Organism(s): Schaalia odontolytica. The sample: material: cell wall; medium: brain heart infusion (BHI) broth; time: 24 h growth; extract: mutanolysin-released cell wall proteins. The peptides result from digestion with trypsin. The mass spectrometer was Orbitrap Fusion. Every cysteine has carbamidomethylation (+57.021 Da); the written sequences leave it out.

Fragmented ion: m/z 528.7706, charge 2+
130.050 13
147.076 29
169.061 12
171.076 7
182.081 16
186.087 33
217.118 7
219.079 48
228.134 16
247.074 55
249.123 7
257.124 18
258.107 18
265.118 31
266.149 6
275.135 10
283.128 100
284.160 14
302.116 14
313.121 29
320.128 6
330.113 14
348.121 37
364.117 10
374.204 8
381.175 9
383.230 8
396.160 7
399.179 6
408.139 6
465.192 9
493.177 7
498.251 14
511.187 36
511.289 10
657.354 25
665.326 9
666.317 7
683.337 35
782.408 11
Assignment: GQVDPSVVQQ (very high, 99%)
PTMs: none
Chemical formula: C44H73N13O17
Mass error: +1.8 ppm
Backbone bonds with an ion: 5 of 9
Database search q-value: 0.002
Neutral mass: 1055.527 Da
Cleavage: one end was not made by the enzyme
Residues whose order the peaks leave open: G1-Q2, V3-D4, P5-V7
Labelled peaks:
130.050 13 y1-NH3
147.076 29 y1
169.061 12 b2-NH3
171.076 7 unassigned
182.081 16 unassigned
186.087 33 b2
217.118 7 unassigned
219.079 48 unassigned
228.134 16 unassigned
247.074 55 unassigned
249.123 7 unassigned
257.124 18 y2-H2O
258.107 18 y2-NH3
265.118 31 unassigned
266.149 6 PSV-H2O internal
275.135 10 y2
283.128 100 unassigned
284.160 14 PSV internal
302.116 14 unassigned
313.121 29 unassigned
320.128 6 unassigned
330.113 14 unassigned
348.121 37 unassigned
364.117 10 unassigned
374.204 8 y3
381.175 9 unassigned
383.230 8 PSVV internal
396.160 7 unassigned
399.179 6 unassigned
408.139 6 unassigned
465.192 9 unassigned
493.177 7 unassigned
498.251 14 unassigned
511.187 36 unassigned
511.289 10 PSVVQ internal
657.354 25 y6
665.326 9 b7-H2O
666.317 7 unassigned
683.337 35 b7
782.408 11 b8